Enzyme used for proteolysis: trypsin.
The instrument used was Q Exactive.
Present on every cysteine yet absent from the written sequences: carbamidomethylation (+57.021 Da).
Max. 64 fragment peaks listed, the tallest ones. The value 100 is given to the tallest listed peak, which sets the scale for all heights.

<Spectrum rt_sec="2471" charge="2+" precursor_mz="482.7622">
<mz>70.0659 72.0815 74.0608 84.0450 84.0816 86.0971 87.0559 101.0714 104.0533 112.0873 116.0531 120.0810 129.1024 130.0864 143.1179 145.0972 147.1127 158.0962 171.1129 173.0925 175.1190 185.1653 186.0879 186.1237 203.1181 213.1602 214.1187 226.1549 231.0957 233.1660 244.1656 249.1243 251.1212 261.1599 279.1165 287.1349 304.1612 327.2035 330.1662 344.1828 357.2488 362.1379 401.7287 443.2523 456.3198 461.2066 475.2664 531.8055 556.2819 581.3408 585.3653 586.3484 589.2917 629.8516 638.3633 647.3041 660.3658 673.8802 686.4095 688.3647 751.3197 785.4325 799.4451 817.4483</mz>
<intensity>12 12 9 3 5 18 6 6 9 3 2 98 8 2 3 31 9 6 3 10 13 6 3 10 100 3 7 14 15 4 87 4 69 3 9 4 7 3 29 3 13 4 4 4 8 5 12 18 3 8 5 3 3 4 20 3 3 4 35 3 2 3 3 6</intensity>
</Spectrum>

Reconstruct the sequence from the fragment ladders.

At charge 2+, a precursor m/z of 482.7622 gives a neutral mass of 963.510 Da.

Reading from the C-terminal end, the y series starts at water plus a proton (19.018):
y1 147.1127: +128.0949 = K
y2 244.1656: +97.0529 = P
y3 357.2488: +113.0832 = L/I
y4 456.3198: +99.0710 = V
y5 585.3653: +129.0455 = E
y6 686.4095: +101.0442 = T
y7 817.4483: +131.0388 = M
What remains between the final y ion and the whole peptide (MH+)? 147.07 = F

matched_peptide = FMTEVLPK; calculated_mass = 963.510 Da. The steps do not tell L from I, so the letters chosen there are not shown by the ladders.

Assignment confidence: very strong, 99%
Assigned peaks:
P immonium	70.07
V immonium	72.08
T immonium	74.06
E-H2O immonium	84.05
K-NH3 immonium	84.08
L/I immonium	86.10
M immonium	104.05
F immonium	120.08
y1-H2O+	129.10
y1-NH3+	130.09
y1+	147.11
internal VL-CO	185.17
internal VL	213.16
y2-H2O+	226.15
internal TE	231.10
y2+	244.17
a2+	251.12
b2+	279.12
internal TEV	330.17
y3+	357.25
internal MTE	362.14
internal TEVL	443.25
y4+	456.32
internal MTEV	461.21
y5+	585.37
y6+	686.41
y7-H2O+	799.45
y7+	817.45